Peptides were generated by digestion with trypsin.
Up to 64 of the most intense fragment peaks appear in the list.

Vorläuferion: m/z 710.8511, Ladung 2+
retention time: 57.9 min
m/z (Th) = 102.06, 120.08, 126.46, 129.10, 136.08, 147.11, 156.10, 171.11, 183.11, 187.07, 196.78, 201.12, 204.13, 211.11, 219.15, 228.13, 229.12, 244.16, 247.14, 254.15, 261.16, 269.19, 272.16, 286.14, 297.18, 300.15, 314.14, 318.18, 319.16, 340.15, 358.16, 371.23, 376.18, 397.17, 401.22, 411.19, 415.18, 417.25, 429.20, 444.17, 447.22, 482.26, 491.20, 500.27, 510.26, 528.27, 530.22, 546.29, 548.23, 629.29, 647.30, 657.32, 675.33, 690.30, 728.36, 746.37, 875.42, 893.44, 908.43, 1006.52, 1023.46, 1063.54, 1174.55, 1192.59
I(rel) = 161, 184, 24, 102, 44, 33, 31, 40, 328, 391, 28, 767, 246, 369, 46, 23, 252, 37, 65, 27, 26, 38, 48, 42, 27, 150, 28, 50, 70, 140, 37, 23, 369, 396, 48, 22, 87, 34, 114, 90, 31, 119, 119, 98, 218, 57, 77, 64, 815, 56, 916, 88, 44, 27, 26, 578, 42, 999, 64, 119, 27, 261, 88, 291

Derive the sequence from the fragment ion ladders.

The neutral mass calculated from the precursor m/z 710.8511 and charge 2+ is 1419.688 Da.

The y series is read from the C-terminus and starts from water plus a proton (19.018):
y1 147.11: +128.09 = K
y2 204.13: +57.02 = G
y3 319.16: +115.03 = D
y4 376.18: +57.02 = G
y5 491.20: +115.02 = D
y6 548.23: +57.03 = G
y7 647.30: +99.07 = V
y8 746.37: +99.07 = V
y9 893.44: +147.07 = F
y10 1006.52: +113.08 = L/I
y11 1063.54: +57.02 = G
y12 1192.59: +129.05 = E
From the last y ion to the intact peptide (MH+): 228.10 = possibly D + L/I, or E + V, or M + P, or N + N (order not shown)

b-ion ladder, read starting at the N-terminus, from a single proton (1.007):
b2 229.12: +228.11 = possibly D + L/I, or E + V, or M + P (order not shown)
b3 358.16: +129.04 = E
b4 415.18: +57.02 = G
b5 528.27: +113.09 = L/I
b6 675.33: +147.06 = F

These singly charged ions give only part of the sequence: (228.11 Da)EGLFVVGDGDGK. Any L could be I.

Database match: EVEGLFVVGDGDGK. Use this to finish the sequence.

Gap 228.11 -> EV (228.111)
The whole peptide comes to 1419.688 Da, against 1419.688 measured.

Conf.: very high, 99%
Fragment ions: 102.06 [a1] | 120.08 [immonium F] | 129.10 [y1-H2O] | 147.11 [y1] | 171.11 [internal GL] | 187.07 [internal EG] | 201.12 [a2] | 204.13 [y2] | 211.11 [b2-H2O] | 219.15 [internal FV-CO] | 229.12 [b2] | 247.14 [internal FV] | 261.16 [internal LF] | 286.14 [internal VEG] | 300.15 [internal EGL] | 318.18 [internal GLF] | 319.16 [y3] | 340.15 [b3-H2O] | 358.16 [b3] | 376.18 [y4] | 397.17 [b4-H2O] | 415.18 [b4] | 417.25 [internal GLFV] | 447.22 [y9^2] | 491.20 [y5] | 500.27 [a5] | 510.26 [b5-H2O] | 528.27 [b5] | 530.22 [y6-H2O] | 548.23 [y6] | 629.29 [y7-H2O] | 647.30 [y7] | 657.32 [b6-H2O] | 675.33 [b6] | 728.36 [y8-H2O] | 746.37 [y8] | 875.42 [y9-H2O] | 893.44 [y9] | 1006.52 [y10] | 1063.54 [y11] | 1192.59 [y12]